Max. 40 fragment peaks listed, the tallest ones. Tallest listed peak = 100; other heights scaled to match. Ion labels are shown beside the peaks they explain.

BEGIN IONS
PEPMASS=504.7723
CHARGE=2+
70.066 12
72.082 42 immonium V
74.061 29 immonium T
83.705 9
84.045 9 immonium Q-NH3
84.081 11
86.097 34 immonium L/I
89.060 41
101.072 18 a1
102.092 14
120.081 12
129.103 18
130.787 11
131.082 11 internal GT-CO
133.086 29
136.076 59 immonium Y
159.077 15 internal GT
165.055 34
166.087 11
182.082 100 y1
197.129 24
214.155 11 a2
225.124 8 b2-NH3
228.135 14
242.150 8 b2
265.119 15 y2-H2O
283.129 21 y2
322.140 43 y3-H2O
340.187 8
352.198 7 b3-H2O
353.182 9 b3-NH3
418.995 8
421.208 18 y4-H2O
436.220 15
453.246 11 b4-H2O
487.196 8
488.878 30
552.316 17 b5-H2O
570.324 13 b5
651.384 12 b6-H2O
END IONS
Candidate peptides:
- QLQTVVGTY, 0.99
Calculated monoisotopic mass: 1007.5288 Da
Precursor error: +1.3 ppm
Cleavages seen: 4 of 8
Protein: Caprin-1 (CAPRIN1, Q14444)
Location: 565-573
Species: Homo sapiens
Order not fixed by the main ion series: Q1-L2, Q3-V5, V6-G7

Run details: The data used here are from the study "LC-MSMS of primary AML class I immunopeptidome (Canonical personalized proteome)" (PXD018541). This sample is of Homo sapiens origin. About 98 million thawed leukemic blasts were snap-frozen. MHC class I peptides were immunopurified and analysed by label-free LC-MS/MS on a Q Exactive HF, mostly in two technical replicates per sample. Which protease was used? None; the peptides were measured undigested. MS instrument: Q Exactive HF.